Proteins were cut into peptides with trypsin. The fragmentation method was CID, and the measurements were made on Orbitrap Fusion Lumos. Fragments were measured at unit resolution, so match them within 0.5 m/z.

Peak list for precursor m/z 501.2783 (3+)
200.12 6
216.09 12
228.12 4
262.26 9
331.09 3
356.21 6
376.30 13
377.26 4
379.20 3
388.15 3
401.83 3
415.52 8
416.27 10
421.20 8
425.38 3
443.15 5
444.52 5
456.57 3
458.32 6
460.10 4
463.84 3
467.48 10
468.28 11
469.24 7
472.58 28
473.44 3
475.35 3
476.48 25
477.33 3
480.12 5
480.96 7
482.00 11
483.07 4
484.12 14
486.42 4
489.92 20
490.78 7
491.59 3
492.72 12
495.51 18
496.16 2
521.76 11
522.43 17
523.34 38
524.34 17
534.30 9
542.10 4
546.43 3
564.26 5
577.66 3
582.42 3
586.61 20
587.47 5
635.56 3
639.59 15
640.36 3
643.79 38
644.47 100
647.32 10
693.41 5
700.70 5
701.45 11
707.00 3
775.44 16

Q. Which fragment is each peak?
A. y1 at 376.30, y2 at 523.34, y2 2+ at 262.26, y4 at 693.41, y6 2+ at 472.58, y7 2+ at 521.76, y8 2+ at 586.61, y9 2+ at 643.79, b2 at 216.09, b3 at 331.09, b4 at 460.10, b4-NH3 at 443.15, prec-H2O 3+ at 495.51, y1 M+1 at 377.26, y2 M+1 at 524.34

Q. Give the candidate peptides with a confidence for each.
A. TNDEVIHGIFK[+229.1629]
How sure: 99%

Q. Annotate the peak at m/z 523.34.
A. m/z 523.34, ion y2, the last 2 residues (FK), charge 1+.

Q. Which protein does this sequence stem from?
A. Transportin-3 (TNPO3, Q9Y5L0), residues 356 to 366.

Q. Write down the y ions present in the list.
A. y1, y2, y4, y6, y7, y8 and y9.

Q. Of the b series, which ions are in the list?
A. b2, b3 and b4.